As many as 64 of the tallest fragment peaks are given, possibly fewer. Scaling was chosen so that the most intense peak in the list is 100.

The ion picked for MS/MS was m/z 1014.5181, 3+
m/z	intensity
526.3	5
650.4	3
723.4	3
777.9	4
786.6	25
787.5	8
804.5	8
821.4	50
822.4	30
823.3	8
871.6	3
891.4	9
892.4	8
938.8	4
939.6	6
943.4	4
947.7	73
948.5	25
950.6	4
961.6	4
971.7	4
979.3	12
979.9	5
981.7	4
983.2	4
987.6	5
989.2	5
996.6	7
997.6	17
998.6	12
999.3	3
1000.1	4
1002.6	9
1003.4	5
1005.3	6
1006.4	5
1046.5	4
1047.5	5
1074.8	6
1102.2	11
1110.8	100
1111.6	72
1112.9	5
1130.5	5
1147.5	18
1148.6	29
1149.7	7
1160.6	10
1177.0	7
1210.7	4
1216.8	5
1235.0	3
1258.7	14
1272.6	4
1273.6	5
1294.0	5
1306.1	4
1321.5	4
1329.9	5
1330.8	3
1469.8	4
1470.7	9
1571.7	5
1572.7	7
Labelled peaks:
891.4 → y(8)
1273.6 → y(12)
1572.7 → y(15)
786.6 → y(15)++
947.7 → y(18)++
1110.8 → y(21)++
1160.6 → y(22)++
1258.7 → y(24)++
1470.7 → y(28)++
526.3 → b(5)
821.4 → b(8)
1046.5 → b(10)
1147.5 → b(11)
1469.8 → b(14)
1102.2 → y(21)-H2O++
804.5 → b(8)-NH3
1130.5 → b(11)-NH3
822.4 → b(8) isotope
Candidate sequences:
1. TPQQAPVVPQTPPQPTTGPIN(deam)PSAEQMTK (prob. 0.50)
2. TPQQAPVVPQTPPQPTTGPINPSAEQ(deam)MTK (prob. 0.30)
These differ only in where the modification sits.
Observed mass: 3040.532 Da

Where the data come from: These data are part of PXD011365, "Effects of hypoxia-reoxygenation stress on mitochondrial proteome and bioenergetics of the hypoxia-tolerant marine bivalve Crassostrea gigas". The sample was taken from Magallana gigas. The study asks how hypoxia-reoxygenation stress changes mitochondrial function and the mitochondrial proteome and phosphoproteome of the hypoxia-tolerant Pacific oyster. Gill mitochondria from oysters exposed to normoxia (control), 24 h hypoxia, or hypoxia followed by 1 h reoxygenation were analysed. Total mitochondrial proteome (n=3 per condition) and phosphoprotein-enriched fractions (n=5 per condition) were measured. Sample conditions: material: gill mitochondria; extract: phosphoprotein-enriched mitochondrial proteins. Peptides were generated by digestion with trypsin. Fragment tolerance: 0.5 m/z.